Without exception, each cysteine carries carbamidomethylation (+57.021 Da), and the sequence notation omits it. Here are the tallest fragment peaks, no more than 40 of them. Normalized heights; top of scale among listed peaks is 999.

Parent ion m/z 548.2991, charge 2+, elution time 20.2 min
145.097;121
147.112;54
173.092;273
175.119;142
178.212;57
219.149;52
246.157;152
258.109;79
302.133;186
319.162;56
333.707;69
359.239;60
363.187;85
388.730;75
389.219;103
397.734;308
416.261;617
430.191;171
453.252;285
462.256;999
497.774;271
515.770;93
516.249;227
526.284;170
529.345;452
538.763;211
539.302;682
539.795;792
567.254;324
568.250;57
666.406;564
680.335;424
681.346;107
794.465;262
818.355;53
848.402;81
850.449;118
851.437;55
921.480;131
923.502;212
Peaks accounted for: 145.097 (a2) | 173.092 (b2) | 175.119 (y1) | 246.157 (y2) | 258.109 (internal-EQ) | 302.133 (b3) | 333.707 (y6^2) | 359.239 (y3) | 389.219 (y7-NH3^2) | 397.734 (y7^2) | 416.261 (y4) | 430.191 (b4) | 453.252 (y8-H2O^2) | 462.256 (y8^2) | 497.774 (y9^2) | 529.345 (y5) | 539.302 (p-H2O^2) | 539.795 (p-NH3^2) | 567.254 (b5) | 666.406 (y6) | 680.335 (b6) | 794.465 (y7) | 850.449 (b8) | 921.480 (b9) | 923.502 (y8)
Best hit: TAEQHLGLAR
Probability correct: 0.99
Not ruled out: none close
PTMs: none
Formula: C46H78N16O15
Precursor error: +0.4 ppm
Residues whose order the peaks leave open: none

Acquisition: Sample details: run type: standard. Fragmentation technique: HCD. The peptides are synthetic standards.